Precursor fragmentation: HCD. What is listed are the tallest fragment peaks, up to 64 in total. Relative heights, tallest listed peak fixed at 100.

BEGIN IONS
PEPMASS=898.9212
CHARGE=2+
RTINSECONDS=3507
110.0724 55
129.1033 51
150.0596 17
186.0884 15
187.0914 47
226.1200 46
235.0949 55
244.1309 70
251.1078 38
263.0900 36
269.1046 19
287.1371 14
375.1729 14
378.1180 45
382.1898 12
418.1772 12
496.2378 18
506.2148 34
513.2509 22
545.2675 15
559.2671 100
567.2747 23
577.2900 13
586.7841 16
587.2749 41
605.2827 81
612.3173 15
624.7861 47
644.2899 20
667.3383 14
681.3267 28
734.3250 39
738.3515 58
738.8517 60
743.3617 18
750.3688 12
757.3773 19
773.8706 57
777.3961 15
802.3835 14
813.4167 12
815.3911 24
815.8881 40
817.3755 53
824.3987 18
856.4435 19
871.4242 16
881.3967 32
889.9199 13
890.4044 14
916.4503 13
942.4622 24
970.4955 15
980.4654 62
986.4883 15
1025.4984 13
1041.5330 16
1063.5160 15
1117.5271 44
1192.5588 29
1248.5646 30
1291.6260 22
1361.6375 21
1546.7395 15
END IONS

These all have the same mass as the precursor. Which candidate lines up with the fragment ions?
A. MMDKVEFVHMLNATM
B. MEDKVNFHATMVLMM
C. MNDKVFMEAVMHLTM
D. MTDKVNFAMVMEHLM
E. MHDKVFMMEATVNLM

(A)
Tally of matched b and y ions: 23 for A, 3 for B, 7 for C, 3 for D and 5 for E.

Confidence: 0.99
Annotation:
y1 150.0596
y2 251.1078
y7 817.3755
y8 916.4503
y9 1063.5160
y10 1192.5588
y11 1291.6260
b2 263.0900
b3 378.1180
b4 506.2148
b5 605.2827
b6 734.3250
b7 881.3967
b8 980.4654
b9 1117.5271
b9^2+ 559.2671
b10 1248.5646
b10^2+ 624.7861
b11^2+ 681.3267
b12^2+ 738.3515
b13 1546.7395
b13^2+ 773.8706
b14^2+ 824.3987
y4-H2O 418.1772
b5-H2O 587.2749
b14-H2O^2+ 815.3911
b14-NH3^2+ 815.8881
a2 235.0949
a5 577.2900
precursor-H2O^2+ 889.9199
precursor-NH3^2+ 890.4044
NA internal 186.0884
DK internal 244.1309
NAT internal 287.1371
MDK internal 375.1729
HMLN internal 496.2378
EFVH internal 513.2509
imm(H) 110.0724
b12^2+ iso1 738.8517